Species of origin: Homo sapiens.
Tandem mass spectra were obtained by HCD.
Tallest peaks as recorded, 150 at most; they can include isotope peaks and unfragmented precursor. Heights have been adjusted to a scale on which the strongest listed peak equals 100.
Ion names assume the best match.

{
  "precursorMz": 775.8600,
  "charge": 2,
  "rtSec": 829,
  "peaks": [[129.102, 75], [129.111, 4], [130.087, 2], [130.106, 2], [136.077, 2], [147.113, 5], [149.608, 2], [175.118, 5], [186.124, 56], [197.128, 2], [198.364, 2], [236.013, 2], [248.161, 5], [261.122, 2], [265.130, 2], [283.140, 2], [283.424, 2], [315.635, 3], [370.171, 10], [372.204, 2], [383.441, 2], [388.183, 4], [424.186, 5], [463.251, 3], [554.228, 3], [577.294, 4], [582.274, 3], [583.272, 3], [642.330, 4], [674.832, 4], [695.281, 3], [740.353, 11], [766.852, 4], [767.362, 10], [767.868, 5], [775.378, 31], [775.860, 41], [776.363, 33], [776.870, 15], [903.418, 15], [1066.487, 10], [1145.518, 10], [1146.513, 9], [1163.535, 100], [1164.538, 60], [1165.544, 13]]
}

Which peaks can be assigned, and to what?
147.113  y1
248.161  y2
463.251  y4
577.294  y5
740.353  y6
903.418  y7
1066.487  y8
1163.535  y9
582.274  y9++
674.832  y11++
388.183  b4
129.102  y1-H2O
130.087  y1-NH3
1145.518  y9-H2O
370.171  b4-H2O
766.852  p-H2O++
775.860  p++
186.124  GK internal
261.122  PY internal
424.186  PYY internal
136.077  imm Y
130.106  y1-H2O 13C
776.363  p++ 13C
776.870  p++ 13C2
1146.513  y9-H2O 13C
1164.538  y9 13C
1165.544  y9 13C2

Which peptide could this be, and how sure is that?
DSGKPYYYNSQTK
Posterior probability: 99%